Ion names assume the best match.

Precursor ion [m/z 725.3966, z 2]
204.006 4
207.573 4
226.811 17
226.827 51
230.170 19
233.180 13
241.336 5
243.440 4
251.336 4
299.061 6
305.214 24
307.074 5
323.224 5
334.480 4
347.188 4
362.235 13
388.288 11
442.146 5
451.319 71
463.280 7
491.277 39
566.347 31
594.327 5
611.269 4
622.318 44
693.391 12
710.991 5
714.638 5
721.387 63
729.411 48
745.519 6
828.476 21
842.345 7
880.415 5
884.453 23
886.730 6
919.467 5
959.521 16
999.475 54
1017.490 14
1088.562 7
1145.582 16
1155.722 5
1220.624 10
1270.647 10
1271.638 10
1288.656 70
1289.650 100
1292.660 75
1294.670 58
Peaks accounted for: {"305.214": "intact tag", "362.235": "b1", "451.319": "y1", "463.280": "a2", "491.277": "b2", "566.347": "y2", "594.327": "a3", "622.318": "b3", "693.391": "a4", "721.387": "b4", "729.411": "y3", "828.476": "y4", "884.453": "b5", "959.521": "y5", "999.475": "b6", "1088.562": "y6"}
Top candidate: [+304.2071]-GEMVYDK[+304.2071]
Certainty: 99%
Explained intensity: 46% | Bonds covered: 6 of 6 | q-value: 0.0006 | Protein match: Putative periplasmic protease (Bd1271, Q6MNI3) | Position in protein: 151-157 | Organism: Bdellovibrio bacteriovorus | Measured neutral mass: 1448.779 Da | Order not shown by the fragments: none

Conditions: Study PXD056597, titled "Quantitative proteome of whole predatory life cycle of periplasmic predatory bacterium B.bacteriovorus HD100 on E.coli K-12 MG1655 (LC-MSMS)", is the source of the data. This one is from Bdellovibrio bacteriovorus HD100. Sample conditions: strain: HD100 and K-12 MG1655; material: cell pellet; genotype: wild type; medium: Ca/HEPES buffer. Cleavage enzyme: trypsin. Acquisition instrument: Orbitrap Fusion Lumos.